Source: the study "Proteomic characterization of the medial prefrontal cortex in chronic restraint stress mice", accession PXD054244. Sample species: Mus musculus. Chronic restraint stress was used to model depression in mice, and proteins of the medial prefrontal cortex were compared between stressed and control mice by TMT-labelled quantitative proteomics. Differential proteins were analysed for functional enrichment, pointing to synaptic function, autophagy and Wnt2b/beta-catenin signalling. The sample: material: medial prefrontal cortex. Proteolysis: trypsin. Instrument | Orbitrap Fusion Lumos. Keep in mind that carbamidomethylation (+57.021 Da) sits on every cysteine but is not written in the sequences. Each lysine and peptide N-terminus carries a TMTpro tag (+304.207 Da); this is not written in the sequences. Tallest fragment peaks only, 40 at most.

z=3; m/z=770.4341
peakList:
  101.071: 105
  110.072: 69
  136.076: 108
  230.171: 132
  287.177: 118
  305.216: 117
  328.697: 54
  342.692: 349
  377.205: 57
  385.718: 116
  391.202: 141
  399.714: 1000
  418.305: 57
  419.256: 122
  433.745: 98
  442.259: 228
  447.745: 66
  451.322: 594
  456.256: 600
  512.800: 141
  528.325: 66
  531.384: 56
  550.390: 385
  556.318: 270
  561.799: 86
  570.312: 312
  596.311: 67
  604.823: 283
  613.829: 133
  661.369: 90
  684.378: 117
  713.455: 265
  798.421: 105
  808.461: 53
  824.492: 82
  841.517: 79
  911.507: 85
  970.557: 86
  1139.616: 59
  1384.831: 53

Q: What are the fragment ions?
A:
Imm-Q	101.071
Imm-H	110.072
Imm-Y	136.076
cleaved tag	305.216
b3^2	342.692
b4-NH3^2	391.202
b4^2	399.714
b1	419.256
b5-NH3^2	447.745
y1	451.322
b5^2	456.256
b6^2	512.800
a2	528.325
y2	550.390
b2	556.318
b7-NH3^2	561.799
b7^2	570.312
b8-H2O^2	604.823
b8^2	613.829
b9-H2O^2	661.369
b3	684.378
y3	713.455
b4	798.421
y4-NH3	824.492
y4	841.517
b5	911.507
y5	970.557
b7	1139.616

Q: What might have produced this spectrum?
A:
1) NHQNLLDSLEQYVK 0.99

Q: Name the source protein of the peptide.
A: Ubiquitin carboxyl-terminal hydrolase 9X (Usp9x, P70398), residues 1746 to 1759 (not unique: other genes encoding it, 1).

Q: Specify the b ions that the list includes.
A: b1, b2, b3, b4, b5, b6, b7 and b8.

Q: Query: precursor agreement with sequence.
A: m/z (calc) = 770.4297; error = +5.7 ppm.